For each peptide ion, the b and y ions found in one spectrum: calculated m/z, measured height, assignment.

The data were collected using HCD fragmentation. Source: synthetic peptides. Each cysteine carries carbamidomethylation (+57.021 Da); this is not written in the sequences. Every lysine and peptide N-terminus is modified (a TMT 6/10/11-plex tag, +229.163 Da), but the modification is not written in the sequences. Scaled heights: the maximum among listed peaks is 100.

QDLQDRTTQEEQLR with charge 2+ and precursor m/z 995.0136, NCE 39
175.119	67	y1
288.203	9	y2
358.229	20	b1
416.262	34	y3
473.256	65	b2
545.304	34	y4
580.805	36	y9(2+)
586.340	16	b3
638.318	4	y10(2+)
658.344	4	b9(2+)
674.347	7	y5
702.347	2	y11(2+)
714.398	15	b4
722.865	7	b10(2+)
758.889	100	y12(2+)
787.386	17	b11(2+)
802.405	5	y6
816.403	11	y13(2+)
829.425	61	b5
851.416	26	b12(2+)
903.453	10	y7
907.958	18	b13(2+)
985.526	7	b6
1004.501	22	y8
1160.602	17	y9
1315.680	3	b9
1444.723	4	b10
1573.766	2	b11
1814.908	2	b13

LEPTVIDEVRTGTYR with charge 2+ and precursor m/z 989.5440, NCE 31
175.119	13	y1
338.182	2	y2
343.254	18	b1
472.297	54	b2
491.259	3	y8(2+)
496.251	4	y4
597.299	6	y5
670.397	5	b4
753.899	49	y13(2+)
769.466	8	b5
818.420	5	y14(2+)
852.469	12	y7
882.550	4	b6
902.488	10	b14(2+)
981.511	100	y8
997.577	34	b7
1096.538	2	y9
1126.619	8	b8
1506.791	5	y13

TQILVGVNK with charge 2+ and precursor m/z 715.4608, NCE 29
331.218	27	b1
376.276	18	y1
459.276	34	b2
490.319	32	y2
572.361	52	b3
589.387	10	y3
646.409	100	y4
685.445	66	b4
745.477	56	y5
784.513	72	b5
841.534	16	b6
858.561	51	y6
940.603	19	b7
971.645	23	y7
1054.646	8	b8
1099.704	17	y8